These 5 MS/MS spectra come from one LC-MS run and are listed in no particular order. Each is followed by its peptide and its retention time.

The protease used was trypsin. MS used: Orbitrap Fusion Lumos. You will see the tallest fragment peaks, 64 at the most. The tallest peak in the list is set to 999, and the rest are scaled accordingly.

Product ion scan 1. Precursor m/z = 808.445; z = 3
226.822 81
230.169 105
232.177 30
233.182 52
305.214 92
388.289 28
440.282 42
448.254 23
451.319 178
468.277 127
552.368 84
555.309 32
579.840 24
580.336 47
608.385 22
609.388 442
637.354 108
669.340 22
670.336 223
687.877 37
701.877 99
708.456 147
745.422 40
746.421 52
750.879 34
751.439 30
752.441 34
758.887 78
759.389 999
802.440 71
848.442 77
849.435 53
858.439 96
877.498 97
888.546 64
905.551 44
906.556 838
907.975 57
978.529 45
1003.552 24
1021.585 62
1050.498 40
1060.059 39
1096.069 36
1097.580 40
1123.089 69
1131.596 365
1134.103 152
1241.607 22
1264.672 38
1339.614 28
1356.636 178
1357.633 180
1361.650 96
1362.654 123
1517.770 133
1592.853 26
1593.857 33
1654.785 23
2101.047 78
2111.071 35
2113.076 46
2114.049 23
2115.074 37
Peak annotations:
- 451.319: y1 +K[+304.2071]
- 552.368: y2 +T
- 609.388: y3 +G
- 708.456: y4 +V
- 906.556: y6 +PT
- 1021.585: y7 +D
- 1264.672: y9 +NE
- 877.498: y11++ +GK[+304.2071]
- 978.529: y13++ +SN[+0.9840]
- 468.277: b1 +[+304.2071]-Y
- 555.309: b2 +S
- 670.336: b3 +N[+0.9840]
- 580.336: b5++ +GK[+304.2071]
- 637.354: b6++ +N
- 701.877: b7++ +E
- 1517.770: b8 +D
- 759.389: b8++
- 858.439: b10++ +PT
- 907.975: b11++ +V
- 888.546: y6-H2O
- 750.879: b8-NH3++
- 849.435: b10-H2O++
- 440.282: a1
- 802.440: parent-H2O+++
- 305.214: cleaved tag
Candidate peptides: {"[+304.2071]-YSN[+0.9840]GK[+304.2071]NEDPTVGTK[+304.2071]": 0.99}
Eluted at 46.2 min

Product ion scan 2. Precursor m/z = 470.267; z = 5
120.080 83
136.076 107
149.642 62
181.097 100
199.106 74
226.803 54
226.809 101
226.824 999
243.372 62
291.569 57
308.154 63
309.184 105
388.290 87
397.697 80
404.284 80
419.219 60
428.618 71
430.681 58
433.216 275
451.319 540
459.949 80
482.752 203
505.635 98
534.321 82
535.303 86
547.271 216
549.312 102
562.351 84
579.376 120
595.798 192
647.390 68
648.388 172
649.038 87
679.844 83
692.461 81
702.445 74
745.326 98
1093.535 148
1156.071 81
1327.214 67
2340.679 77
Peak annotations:
- 451.319: y1 +K[+304.2071]
- 579.376: y2 +Q
- 692.461: y3 +L
- 397.697: b7++
- 433.216: b8++ +A
- 482.752: b9++ +V
- 1093.535: b10 +E
- 547.271: b10++
- 595.798: b11++ +P
- 679.844: b13++ +PA
- 562.351: y2-NH3
Candidate peptides: {"TGNRHDLAVEPPAPTVLQK[+304.2071]": 0.99}
Eluted at 56.4 min

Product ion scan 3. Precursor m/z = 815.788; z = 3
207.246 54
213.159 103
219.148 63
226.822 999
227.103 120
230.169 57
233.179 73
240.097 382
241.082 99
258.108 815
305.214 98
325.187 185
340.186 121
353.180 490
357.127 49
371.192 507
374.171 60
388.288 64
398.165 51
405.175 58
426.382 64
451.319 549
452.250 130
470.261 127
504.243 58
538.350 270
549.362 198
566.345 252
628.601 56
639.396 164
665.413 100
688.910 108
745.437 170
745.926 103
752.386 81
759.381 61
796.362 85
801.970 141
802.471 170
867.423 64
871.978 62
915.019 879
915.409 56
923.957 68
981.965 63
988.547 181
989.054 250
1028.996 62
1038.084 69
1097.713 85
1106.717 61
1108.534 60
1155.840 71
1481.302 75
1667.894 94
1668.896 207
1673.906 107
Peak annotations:
- 451.319: y1 +K[+304.2071]
- 566.345: y2 +D
- 665.413: y3 +V
- 1097.713: y4 +K[+304.2071]
- 549.362: y4++
- 801.970: y8++
- 915.019: y10++ +PE
- 988.547: y11++ +F
- 1038.084: y12++ +V
- 258.108: b2 +EQ
- 371.192: b3 +I
- 470.261: b4 +V
- 240.097: b2-H2O
- 241.082: b2-NH3
- 353.180: b3-H2O
- 452.250: b4-H2O
- 213.159: internal IV
- 227.103: internal PE
- 340.186: internal PEI
- 374.171: internal FPE
- 305.214: cleaved tag
- 802.471: y8++ iso1
- 989.054: y11++ iso1
Candidate peptides: {"EQIVFPEINYDK[+304.2071]VDK[+304.2071]": 0.99}
Eluted at 74.3 min

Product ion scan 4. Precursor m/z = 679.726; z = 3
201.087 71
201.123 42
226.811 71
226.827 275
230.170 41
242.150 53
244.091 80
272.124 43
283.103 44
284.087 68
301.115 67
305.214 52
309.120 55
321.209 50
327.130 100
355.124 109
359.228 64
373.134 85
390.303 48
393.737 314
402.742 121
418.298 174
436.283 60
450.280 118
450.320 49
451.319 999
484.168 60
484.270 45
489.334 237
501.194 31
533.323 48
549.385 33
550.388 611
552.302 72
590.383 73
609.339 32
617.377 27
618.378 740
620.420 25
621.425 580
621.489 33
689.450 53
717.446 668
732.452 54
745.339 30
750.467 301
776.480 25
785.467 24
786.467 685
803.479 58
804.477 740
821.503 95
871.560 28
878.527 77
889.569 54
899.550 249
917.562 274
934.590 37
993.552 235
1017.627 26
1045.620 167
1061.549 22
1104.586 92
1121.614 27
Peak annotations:
- 451.319: y1 +K[+304.2071]
- 550.388: y2 +V
- 621.425: y3 +A
- 750.467: y4 +E
- 821.503: y5 +A
- 878.527: y6 +G
- 418.298: b1 +[+304.2071]-L
- 489.334: b2 +A
- 618.378: b3 +E
- 717.446: b4 +V
- 804.477: b5 +S
- 917.562: b6 +L
- 1045.620: b7 +Q
- 732.452: y4-H2O
- 402.742: y5-NH3++
- 552.302: y8-NH3++
- 786.467: b5-H2O
- 899.550: b6-H2O
- 390.303: a1
- 590.383: a3
- 689.450: a4
- 776.480: a5
- 889.569: a6
- 1017.627: a7
- 201.087: internal AE
- 201.123: internal SL
- 242.150: internal LQ
- 272.124: internal AEA
- 305.214: cleaved tag
Candidate peptides: {"[+304.2071]-LAEVSLQNGAEAVK[+304.2071]": 0.90}
Eluted at 68.3 min

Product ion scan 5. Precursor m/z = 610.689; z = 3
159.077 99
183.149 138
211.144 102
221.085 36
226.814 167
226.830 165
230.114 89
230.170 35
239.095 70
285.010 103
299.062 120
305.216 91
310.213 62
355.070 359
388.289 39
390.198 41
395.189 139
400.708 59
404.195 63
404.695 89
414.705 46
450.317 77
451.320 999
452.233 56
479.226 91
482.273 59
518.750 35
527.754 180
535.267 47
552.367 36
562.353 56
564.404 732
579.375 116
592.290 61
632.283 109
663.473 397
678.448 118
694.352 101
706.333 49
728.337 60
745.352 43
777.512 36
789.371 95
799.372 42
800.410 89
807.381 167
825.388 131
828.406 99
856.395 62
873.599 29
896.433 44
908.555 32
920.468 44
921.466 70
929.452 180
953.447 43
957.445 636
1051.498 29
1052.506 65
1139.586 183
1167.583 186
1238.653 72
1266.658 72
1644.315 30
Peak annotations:
- 451.320: y1 +K[+304.2071]
- 564.404: y2 +I
- 663.473: y3 +V
- 159.077: b2 +TG
- 230.114: b3 +A
- 632.283: b6 +MDR
- 828.406: b8 +PV
- 414.705: b8++
- 957.445: b9 +E
- 479.226: b9++
- 527.754: b10++ +P
- 1167.583: b11 +I
- 1266.658: b12 +V
- 518.750: b10-H2O++
- 800.410: a8
- 929.452: a9
- 1139.586: a11
- 1238.653: a12
- 183.149: internal PI-CO
- 211.144: internal PI
- 310.213: internal PIV
- 482.273: internal RPVE
- 305.216: cleaved tag
Candidate peptides: {"TGAMDRPVEPIVIK[+304.2071]": 0.99}
Eluted at 60.8 min